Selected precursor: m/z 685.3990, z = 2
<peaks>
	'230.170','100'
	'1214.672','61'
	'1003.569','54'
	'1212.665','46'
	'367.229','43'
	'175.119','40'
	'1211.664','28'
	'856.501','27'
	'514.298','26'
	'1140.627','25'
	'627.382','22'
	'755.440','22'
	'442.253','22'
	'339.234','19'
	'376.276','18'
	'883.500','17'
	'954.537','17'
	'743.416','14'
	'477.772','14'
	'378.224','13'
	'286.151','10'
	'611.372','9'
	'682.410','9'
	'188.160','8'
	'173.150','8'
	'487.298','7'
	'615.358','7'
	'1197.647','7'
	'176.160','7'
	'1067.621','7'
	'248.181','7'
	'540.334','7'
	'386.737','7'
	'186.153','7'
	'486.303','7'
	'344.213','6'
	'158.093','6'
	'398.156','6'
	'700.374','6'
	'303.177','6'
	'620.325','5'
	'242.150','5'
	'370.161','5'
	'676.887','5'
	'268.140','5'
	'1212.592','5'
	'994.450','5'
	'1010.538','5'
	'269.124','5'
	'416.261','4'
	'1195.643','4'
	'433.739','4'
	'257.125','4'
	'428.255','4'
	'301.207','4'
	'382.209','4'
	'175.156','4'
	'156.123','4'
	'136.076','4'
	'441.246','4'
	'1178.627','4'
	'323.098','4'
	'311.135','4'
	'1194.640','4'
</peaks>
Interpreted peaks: 175.119 = y1 +R | 303.177 = y2 +Q | 416.261 = y3 +L | 487.298 = y4 +A | 615.358 = y5 +Q | 743.416 = y6 +Q | 856.501 = y7 +L | 1003.569 = y8 +F | 367.229 = b1 +(tmt)-H | 514.298 = b2 +F | 627.382 = b3 +L | 755.440 = b4 +Q | 378.224 = b4²⁺ | 883.500 = b5 +Q | 442.253 = b5²⁺ | 954.537 = b6 +A | 477.772 = b6²⁺ | 1067.621 = b7 +L | 158.093 = y1-NH3 | 286.151 = y2-NH3 | 433.739 = b5-NH3²⁺ | 339.234 = a1 | 486.303 = a2 | 676.887 = precursor-NH3²⁺ | 242.150 = internal LQ | 257.125 = internal QQ | 441.246 = internal LQQA | 230.170 = cleaved tag
Peptide call: (tmt)-HFLQQALQR
Estimated confidence: 99%
Molecular formula: C59[13C]4H101N18[15N]O15
Theoretical neutral mass: 1368.7829 Da
Precursor mass error: +0.4 ppm
Explained intensity: 60%
Precursor neutral mass: 1368.783 Da
Stretches of unproven order: none

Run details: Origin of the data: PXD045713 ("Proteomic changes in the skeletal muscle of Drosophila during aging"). The biological source of the sample is Drosophila melanogaster. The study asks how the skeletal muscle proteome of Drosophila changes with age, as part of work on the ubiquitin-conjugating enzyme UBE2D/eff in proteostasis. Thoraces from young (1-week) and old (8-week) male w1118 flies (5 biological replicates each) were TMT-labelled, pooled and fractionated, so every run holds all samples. Sample details: run type: fraction series; strain: w1118; material: thorax (skeletal muscle), male; mixed conditions: age 1 week and 8 weeks; fraction: 14. The sample was digested using trypsin. Instrument used: Orbitrap Fusion. Fragmentation used: HCD.